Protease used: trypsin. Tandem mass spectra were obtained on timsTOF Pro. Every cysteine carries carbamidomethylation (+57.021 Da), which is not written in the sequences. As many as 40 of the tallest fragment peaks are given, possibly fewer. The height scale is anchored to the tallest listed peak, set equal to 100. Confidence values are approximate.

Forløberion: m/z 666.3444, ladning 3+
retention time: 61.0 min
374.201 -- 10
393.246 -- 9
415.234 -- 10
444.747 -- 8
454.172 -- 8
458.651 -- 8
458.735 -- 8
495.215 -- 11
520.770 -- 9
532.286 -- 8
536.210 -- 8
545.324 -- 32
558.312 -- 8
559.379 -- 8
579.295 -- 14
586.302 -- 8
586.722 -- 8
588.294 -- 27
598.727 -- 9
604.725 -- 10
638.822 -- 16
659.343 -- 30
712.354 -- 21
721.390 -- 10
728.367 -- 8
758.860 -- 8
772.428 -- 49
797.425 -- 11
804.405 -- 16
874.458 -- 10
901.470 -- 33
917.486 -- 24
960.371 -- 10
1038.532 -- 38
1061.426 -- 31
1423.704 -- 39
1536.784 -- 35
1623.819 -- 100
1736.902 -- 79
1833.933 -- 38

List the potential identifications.
YPLSIFTHHELDAQVAR
Conf.: 99%
Next best: n/a

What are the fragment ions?
ion	m/z
b3	374.20
int(HELD)	495.22
y10-H2O++	579.30
y10++	588.29
y11++	638.82
y6	659.34
y12++	712.35
b6	721.39
y7	772.43
y8	901.47
y16++	917.49
y9	1038.53
y12	1423.70
y13	1536.78
y14	1623.82
y15	1736.90
y16	1833.93

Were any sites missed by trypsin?
None were missed.

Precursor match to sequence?
m/z calculated: 666.3462. Resulting error: -2.6 ppm.

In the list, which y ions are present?
y6, y7, y8, y9, y10, y11, y12, y13, y14, y15 and y16.